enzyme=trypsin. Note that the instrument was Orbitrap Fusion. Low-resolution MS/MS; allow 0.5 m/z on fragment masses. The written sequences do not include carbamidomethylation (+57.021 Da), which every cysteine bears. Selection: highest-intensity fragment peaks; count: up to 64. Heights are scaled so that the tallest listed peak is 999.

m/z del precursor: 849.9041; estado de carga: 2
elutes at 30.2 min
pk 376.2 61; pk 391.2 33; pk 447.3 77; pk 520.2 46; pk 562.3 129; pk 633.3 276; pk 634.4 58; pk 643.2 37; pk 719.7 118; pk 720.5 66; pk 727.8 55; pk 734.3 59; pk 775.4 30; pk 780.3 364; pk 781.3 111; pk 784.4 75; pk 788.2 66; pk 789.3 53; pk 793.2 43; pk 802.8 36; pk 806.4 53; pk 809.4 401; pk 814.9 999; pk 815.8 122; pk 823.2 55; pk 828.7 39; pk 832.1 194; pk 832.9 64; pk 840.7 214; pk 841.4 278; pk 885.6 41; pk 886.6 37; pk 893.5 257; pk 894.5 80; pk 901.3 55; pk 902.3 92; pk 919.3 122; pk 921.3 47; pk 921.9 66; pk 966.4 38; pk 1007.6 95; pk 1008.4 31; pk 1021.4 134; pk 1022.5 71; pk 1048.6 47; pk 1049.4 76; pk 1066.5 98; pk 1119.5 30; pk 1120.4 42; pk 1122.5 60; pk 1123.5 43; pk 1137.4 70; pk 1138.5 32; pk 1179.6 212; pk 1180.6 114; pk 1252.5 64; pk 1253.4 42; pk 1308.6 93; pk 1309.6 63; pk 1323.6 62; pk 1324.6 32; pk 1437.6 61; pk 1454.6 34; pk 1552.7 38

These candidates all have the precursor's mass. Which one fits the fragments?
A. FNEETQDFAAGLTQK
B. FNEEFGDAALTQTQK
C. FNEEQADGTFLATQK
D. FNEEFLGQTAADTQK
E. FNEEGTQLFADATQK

(E)
Number of matched b and y ions: 9 for A, 10 for B, 11 for C, 16 for D and 21 for E.

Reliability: very high, 99%
Fragment annotation:
y3	376.2
y5	562.3
y6	633.3
y7	780.3
y8	893.5
y9	1021.4
y10	1122.5
y11	1179.6
y12	1308.6
y13	1437.6
y13 2+	719.7
b3	391.2
b4	520.2
b7	806.4
b8	919.3
b9	1066.5
b10	1137.4
b11	1252.5
b12	1323.6
b14	1552.7
b7-H2O	788.2
b8-H2O	901.3
b8-NH3	902.3
b9-H2O	1048.6
b9-NH3	1049.4
b10-H2O	1119.5
precursor-H2O 2+	840.7
y6 M+1	634.4
y7 M+1	781.3
y8 M+1	894.5
y9 M+1	1022.5
y10 M+1	1123.5
b10 M+1	1138.5
y11 M+1	1180.6
b11 M+1	1253.4
y12 M+1	1309.6
b12 M+1	1324.6